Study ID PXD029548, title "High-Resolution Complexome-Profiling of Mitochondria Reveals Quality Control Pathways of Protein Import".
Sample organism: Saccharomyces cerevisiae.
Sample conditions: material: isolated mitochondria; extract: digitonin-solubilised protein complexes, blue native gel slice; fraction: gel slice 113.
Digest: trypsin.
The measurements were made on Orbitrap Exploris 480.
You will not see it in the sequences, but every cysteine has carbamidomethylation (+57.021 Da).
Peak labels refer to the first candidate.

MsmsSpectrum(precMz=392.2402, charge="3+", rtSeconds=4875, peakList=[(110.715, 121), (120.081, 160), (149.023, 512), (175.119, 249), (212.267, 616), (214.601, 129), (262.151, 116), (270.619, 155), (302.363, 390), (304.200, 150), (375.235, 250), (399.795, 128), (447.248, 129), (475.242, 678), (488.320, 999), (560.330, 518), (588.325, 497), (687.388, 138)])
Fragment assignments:
175.119 → y1 +R
262.151 → y2 +S
375.235 → y3 +I
488.320 → y4 +L
475.242 → b4
588.325 → b5 +L
687.388 → b6 +V
447.248 → a4
560.330 → a5
120.081 → Imm-F
Assignment: RGFNLVLISR - 0.99
Formula: C53H91N17O13
Calculated monoisotopic mass: 1173.6982 Da
Precursor mass error: +0.5 ppm
Cleavages seen: 6 of 9
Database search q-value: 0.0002
Protein match: Very-long-chain 3-oxoacyl-CoA reductase (IFA38, P38286)
Position in protein: 85-94
Taxon: Saccharomyces cerevisiae